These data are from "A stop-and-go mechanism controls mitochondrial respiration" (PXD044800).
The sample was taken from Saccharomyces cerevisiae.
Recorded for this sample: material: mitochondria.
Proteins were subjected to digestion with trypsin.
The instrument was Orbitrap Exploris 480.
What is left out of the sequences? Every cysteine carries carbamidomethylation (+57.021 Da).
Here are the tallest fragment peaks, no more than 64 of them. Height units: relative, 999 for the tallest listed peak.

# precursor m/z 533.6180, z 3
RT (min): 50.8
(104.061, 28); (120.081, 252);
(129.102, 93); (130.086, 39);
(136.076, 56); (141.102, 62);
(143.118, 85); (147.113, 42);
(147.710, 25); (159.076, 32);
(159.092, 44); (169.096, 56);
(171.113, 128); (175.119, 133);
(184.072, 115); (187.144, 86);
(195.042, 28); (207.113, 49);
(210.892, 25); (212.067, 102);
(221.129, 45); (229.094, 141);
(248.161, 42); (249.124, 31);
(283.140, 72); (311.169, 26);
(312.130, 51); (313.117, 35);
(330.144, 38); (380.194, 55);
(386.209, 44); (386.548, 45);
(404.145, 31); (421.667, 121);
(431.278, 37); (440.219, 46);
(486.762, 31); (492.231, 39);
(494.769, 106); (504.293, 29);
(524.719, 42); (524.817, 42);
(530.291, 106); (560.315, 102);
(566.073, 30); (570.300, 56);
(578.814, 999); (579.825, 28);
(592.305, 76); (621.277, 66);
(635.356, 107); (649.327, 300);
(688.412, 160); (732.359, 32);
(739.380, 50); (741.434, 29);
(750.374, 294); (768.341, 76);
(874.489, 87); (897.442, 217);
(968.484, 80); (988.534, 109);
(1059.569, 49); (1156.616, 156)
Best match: NNTIPANWKEQKR (0.99)
Matched intensity: 48%
Bonds covered: 10 of 12
Taxon: Saccharomyces cerevisiae
Marked peaks:
y9++ 578.814
y5 688.412
y9 1156.616
b2 229.094
y1 175.119
y7 988.534
y10++ 635.356
y7++ 494.769
y8++ 530.291
y4 560.315
b2-NH3 212.067
y6 874.489
int. PAN 283.140
int. PA-CO 141.102
y9-NH3++ 570.300
int. PA 169.096
b3-H2O 312.130
y8 1059.569
Imm-W 159.092
b3 330.144
y3 431.278
b3-NH3 313.117
Further peaks fit a co-eluting peptide: VAFTGSTATGR, charge 2, m/z 534.28; its peaks: b2 171.113, y6 592.305, y7 649.327, y8 750.374, y9 897.442, y10 968.484